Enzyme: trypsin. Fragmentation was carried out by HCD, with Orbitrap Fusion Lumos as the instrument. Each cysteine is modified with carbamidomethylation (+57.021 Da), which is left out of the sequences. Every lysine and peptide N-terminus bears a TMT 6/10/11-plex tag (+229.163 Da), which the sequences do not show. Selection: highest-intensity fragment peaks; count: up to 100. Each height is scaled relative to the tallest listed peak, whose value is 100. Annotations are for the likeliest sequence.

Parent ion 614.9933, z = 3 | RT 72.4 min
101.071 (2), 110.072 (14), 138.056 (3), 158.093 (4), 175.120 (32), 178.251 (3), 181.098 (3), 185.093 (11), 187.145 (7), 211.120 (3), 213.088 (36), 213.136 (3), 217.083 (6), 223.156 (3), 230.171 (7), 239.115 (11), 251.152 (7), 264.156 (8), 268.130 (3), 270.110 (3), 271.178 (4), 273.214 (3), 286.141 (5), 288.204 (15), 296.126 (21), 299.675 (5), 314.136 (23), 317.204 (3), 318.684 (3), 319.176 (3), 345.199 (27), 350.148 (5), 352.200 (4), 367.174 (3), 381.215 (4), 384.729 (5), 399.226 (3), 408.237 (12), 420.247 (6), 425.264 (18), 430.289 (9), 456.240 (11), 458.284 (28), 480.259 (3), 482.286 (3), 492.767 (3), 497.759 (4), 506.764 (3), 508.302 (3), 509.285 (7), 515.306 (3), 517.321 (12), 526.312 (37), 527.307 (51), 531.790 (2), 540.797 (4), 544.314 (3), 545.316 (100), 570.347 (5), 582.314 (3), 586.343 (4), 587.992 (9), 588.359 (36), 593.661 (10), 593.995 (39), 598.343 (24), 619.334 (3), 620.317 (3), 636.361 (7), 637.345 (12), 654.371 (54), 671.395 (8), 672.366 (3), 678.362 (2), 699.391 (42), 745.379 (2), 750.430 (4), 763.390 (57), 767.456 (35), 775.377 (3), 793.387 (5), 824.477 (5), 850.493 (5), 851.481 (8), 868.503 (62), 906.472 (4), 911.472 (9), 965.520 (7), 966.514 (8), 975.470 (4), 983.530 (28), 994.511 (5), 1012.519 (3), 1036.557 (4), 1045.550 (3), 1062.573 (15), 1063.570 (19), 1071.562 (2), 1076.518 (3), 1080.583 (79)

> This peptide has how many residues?
It contains 14 residues.

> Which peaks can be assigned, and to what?
* 101.071 = Imm-Q
* 110.072 = Imm-H
* 158.093 = y1-NH3
* 175.120 = y1
* 185.093 = internal PD-CO
* 211.120 = internal TH-CO
* 213.088 = internal PD
* 213.136 = y3++
* 217.083 = internal DT
* 223.156 = internal HL-CO
* 230.171 = tag ion
* 239.115 = internal TH
* 251.152 = internal HL
* 271.178 = y2-NH3
* 288.204 = y2
* 296.126 = internal PDT-H2O
* 314.136 = internal PDT
* 317.204 = a1
* 318.684 = y5-H2O++
* 319.176 = y5-NH3++
* 345.199 = b1
* 352.200 = internal THL
* 367.174 = internal QTH
* 408.237 = y3-NH3
* 425.264 = y3
* 430.289 = a2
* 458.284 = b2
* 480.259 = internal LQTH
* 508.302 = y4-H2O
* 509.285 = y4-NH3
* 517.321 = a3
* 526.312 = y4
* 527.307 = b3-H2O
* 531.790 = y9-H2O++
* 540.797 = y9++
* 545.316 = b3
* 593.661 = prec-CH4SO+++
* 598.343 = b4-H2O
* 636.361 = y5-H2O
* 637.345 = y5-NH3
* 654.371 = y5
* 699.391 = b5-CH4SO
* 745.379 = b5-H2O
* 750.430 = y6-NH3
* 763.390 = b5
* 767.456 = y6
* 850.493 = y7-H2O
* 851.481 = y7-NH3
* 868.503 = y7
* 911.472 = b7-CH4SO
* 965.520 = y8-H2O
* 975.470 = b7
* 983.530 = y8
* 1012.519 = b8-CH4SO
* 1062.573 = y9-H2O
* 1063.570 = y9-H2O isotope
* 1076.518 = b8
* 1080.583 = y9

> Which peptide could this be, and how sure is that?
DLSAM[Oxidation]PDTLQTHLR (99%)

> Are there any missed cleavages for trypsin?
Missed sites: 0.

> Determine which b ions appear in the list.
b1, b2, b3, b5, b7 and b8.